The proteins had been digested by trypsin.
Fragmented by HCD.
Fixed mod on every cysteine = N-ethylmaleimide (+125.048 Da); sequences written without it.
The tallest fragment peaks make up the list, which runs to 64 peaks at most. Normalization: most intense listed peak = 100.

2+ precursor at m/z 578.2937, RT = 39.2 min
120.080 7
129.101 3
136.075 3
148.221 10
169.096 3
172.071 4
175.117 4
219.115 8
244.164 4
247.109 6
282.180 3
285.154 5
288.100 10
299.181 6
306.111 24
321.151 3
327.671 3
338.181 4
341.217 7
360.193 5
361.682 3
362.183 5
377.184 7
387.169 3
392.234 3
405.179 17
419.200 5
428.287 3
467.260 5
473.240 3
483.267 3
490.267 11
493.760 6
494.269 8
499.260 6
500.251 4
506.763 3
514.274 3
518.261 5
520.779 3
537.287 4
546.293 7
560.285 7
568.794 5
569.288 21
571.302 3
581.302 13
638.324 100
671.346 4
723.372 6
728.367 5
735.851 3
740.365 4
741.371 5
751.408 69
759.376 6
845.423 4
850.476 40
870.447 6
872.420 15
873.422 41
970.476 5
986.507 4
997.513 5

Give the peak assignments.
175.117 y1; 338.181 y2; 494.269 y4; 581.302 y5; 638.324 y6; 751.408 y7; 850.476 y8; 997.513 y9; 499.260 y9++; 306.111 b3; 405.179 b4; 518.261 b5; 321.151 y2-NH3; 467.260 y9-CH4SO++; 288.100 b3-H2O; 387.169 b4-H2O; 500.251 b5-H2O; 377.184 a4; 490.267 a5; 546.293 p-CH4SO++; 569.288 p-H2O++; 219.115 internal-M(ox)V-CO; 247.109 internal-M(ox)V; 360.193 internal-M(ox)VL; 136.075 imm(Y)

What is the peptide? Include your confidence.
GTM(ox)VLGSGVYR
Confidence: near certain

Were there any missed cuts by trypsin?
No missed sites.

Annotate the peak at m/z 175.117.
The ion at m/z 175.117 is y1, corresponding to the last residue (R), charge 1+.

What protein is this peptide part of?
Pyrimidine-specific carbamoyl phosphate synthase-aspartate carbamoyl transferase (YALI1_E11768g, A0A1D8NHR9, Yarrowia lipolytica), residues 955 to 965; it is shared, with other genes numbering 4.